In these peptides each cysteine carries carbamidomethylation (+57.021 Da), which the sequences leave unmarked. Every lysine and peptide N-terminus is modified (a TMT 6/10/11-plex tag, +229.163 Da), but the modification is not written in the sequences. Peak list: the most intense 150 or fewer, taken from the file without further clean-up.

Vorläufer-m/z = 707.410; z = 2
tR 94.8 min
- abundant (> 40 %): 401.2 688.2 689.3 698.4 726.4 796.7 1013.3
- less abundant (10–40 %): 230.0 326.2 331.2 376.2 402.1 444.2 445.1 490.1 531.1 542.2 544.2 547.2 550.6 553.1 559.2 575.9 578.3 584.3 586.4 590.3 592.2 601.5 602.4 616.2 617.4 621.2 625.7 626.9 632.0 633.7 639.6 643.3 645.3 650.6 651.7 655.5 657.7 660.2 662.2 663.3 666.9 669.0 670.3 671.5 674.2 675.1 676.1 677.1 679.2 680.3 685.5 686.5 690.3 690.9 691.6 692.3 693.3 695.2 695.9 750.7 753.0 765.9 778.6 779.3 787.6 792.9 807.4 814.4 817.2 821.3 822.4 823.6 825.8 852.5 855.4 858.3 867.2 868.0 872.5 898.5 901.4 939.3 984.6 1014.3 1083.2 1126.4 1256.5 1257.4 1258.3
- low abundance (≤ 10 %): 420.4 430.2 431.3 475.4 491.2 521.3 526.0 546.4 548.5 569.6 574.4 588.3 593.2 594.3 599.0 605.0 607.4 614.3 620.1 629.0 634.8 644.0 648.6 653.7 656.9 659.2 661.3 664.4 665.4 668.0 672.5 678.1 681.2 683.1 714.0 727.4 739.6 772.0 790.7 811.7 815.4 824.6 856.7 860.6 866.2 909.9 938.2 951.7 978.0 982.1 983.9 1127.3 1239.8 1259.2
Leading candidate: TVEEPLDLIR - very high, 99%
Chemical formula: C60[13C]4H109N14[15N]O20; Share of listed intensity explained: 22%; Backbone bonds with an ion: 6 of 9; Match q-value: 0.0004; Observed mass: 1412.805 Da; Peptide ends: one end was not made by the enzyme; Stretches of unproven order: P5-L6, L8-R10
Ion assignments: y3 at 401.2, y6 at 726.4, y7 at 855.4, b1 at 331.2, b2 at 430.2, b3 at 559.2, b4 at 688.2, b6 at 898.5, b7 at 1013.3, b4-18 at 670.3, a3 at 531.1, parent-18(2+) at 698.4, y6 M+1 at 727.4, b7 M+1 at 1014.3

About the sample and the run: In terms of species, the sample is from Mus musculus. Conditions of this sample: material: jejunal tissue. Peptides were generated by digestion with trypsin. Instrument used: Orbitrap Fusion Lumos. Fragmentation used: CID. Fragments were measured at unit resolution, so match them within 0.5 m/z.